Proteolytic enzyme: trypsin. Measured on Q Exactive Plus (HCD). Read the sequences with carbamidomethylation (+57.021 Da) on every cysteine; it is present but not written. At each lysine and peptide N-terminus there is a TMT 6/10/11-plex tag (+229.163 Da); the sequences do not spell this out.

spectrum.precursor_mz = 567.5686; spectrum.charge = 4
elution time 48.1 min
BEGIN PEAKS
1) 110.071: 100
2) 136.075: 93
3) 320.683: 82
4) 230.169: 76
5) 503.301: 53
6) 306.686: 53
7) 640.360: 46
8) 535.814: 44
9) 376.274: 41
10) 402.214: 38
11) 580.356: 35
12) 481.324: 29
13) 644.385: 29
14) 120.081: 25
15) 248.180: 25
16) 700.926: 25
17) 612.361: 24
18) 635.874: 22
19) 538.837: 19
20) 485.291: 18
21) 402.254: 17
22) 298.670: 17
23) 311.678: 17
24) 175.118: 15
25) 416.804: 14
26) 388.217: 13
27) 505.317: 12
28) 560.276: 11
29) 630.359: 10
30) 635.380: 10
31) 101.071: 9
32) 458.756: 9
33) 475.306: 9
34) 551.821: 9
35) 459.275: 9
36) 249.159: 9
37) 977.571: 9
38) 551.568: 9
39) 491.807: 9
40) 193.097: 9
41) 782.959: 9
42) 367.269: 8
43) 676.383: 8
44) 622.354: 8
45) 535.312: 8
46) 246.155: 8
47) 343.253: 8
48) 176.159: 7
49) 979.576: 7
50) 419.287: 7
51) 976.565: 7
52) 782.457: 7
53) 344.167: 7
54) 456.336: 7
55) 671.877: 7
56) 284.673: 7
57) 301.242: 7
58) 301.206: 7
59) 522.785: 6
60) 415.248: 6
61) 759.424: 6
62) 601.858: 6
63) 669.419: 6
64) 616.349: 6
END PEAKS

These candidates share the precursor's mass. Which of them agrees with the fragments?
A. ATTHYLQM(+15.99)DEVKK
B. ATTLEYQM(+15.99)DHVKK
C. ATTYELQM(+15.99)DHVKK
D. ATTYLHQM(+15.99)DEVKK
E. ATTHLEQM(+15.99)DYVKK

A, sequence ATTHYLQM(+15.99)DEVKK. For the b and y ions, the match counts are 15 for A, 6 for B, 6 for C, 12 for D and 8 for E.

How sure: very strong
Assignments: 101.071 (imm(Q)), 110.071 (imm(H)), 136.075 (imm(Y)), 230.169 (cleaved tag), 301.206 (b1), 311.678 (b4-18(2+)), 320.683 (b4(2+)), 367.269 (y2(2+)), 376.274 (y1), 402.214 (b5(2+)), 402.254 (b2), 416.804 (y3(2+)), 458.756 (b6(2+)), 475.306 (a3), 481.324 (y4(2+)), 485.291 (b3-18), 503.301 (b3), 522.785 (b7(2+)), 538.837 (y5(2+)), 551.568 (precursor-64(4+)), 551.821 (precursor-64(4+) 13C), 580.356 (y6-64(2+)), 612.361 (y6(2+)), 622.354 (b4-18), 640.360 (b4), 644.385 (y7-64(2+)), 676.383 (y7(2+))